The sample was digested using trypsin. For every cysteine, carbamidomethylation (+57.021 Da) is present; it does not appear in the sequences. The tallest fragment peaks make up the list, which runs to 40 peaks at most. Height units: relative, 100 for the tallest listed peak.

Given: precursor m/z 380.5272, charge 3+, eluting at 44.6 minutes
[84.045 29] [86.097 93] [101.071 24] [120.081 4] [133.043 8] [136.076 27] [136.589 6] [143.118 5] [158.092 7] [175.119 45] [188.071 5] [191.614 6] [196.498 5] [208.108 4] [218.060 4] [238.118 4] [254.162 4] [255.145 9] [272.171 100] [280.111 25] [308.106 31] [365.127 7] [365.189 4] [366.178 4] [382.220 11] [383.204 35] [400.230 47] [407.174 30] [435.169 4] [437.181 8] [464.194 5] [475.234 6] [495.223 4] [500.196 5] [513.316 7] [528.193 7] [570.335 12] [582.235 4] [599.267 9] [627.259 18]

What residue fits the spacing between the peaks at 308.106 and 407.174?
With a residue mass of 99.068, valine (V) matches the gap of 99.068.

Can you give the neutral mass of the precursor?
Result 1138.560 Da; calc: (m/z − 1.00728) × 3.

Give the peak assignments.
Imm-Q-NH3 84.045 | Imm-L/I 86.097 | Imm-Q 101.071 | Imm-F 120.081 | a1 133.043 | Imm-Y 136.076 | y2++ 136.589 | y1-NH3 158.092 | y1 175.119 | y2-H2O 254.162 | y2-NH3 255.145 | y2 272.171 | a2 280.111 | b2 308.106 | y3-H2O 382.220 | y3-NH3 383.204 | y3 400.230 | b3 407.174 | y4 513.316 | y5 570.335 | a5 599.267 | b5 627.259

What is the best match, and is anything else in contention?
CFVYGLQPR (99%)

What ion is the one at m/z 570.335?
m/z 570.335 is assigned as y5, that is, the last 5 residues (GLQPR), charge 1+.

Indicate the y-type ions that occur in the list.
y1, y2, y3, y4 and y5.

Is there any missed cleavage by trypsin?
Missed sites: 0.

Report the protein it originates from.
ATP citrate synthase (acl1, A0A8S8ZNB4), residues 59 to 67.